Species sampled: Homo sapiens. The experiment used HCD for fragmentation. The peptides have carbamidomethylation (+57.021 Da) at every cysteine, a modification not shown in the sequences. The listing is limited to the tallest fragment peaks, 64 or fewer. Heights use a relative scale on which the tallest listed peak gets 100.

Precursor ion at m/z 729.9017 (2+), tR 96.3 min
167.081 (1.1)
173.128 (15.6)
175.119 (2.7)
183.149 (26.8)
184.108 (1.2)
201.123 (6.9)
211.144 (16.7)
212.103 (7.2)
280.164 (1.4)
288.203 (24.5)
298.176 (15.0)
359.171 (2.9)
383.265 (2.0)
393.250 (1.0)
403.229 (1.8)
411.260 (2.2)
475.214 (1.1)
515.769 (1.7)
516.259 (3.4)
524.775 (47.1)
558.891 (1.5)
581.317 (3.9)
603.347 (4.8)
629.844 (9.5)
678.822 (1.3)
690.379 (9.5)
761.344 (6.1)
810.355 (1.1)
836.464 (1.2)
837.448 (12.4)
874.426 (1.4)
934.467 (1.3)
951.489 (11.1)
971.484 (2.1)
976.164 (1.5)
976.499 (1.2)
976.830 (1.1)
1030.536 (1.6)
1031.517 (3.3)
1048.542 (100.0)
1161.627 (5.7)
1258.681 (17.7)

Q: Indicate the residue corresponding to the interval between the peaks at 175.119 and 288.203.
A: Spacing 113.084 -> leucine or isoleucine (L/I), residue mass 113.084.

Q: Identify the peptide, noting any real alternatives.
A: SLPLPNFSSLN[Deamidated]LR
Confidence in the match: firm, 99%

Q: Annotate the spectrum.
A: 1048.54 (y9), 524.78 (y9++), 183.15 (internal-LP-CO), 288.20 (y2), 1258.68 (y11), 211.14 (internal-LP), 173.13 (a2), 298.18 (b3), 837.45 (y7), 951.49 (y8), 690.38 (y6), 629.84 (y11++), 212.10 (internal-PN), 201.12 (b2), 1161.63 (y10), 603.35 (y5), 581.32 (y10++), 516.26 (y9-NH3++), 1031.52 (y9-NH3), 359.17 (internal-PNF), 175.12 (y1), 411.26 (b4), 383.27 (a4), 403.23 (y3), 515.77 (y9-H2O++), 1030.54 (y9-H2O), 280.16 (b3-H2O), 934.47 (y8-NH3), 184.11 (internal-PN-CO), 393.25 (b4-H2O)

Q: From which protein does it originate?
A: Vimentin (VIM, P08670), residues 412 to 424.

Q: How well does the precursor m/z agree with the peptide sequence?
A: m/z (calc) = 729.9012; error = +0.7 ppm.

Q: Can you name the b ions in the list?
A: b2, b3 and b4.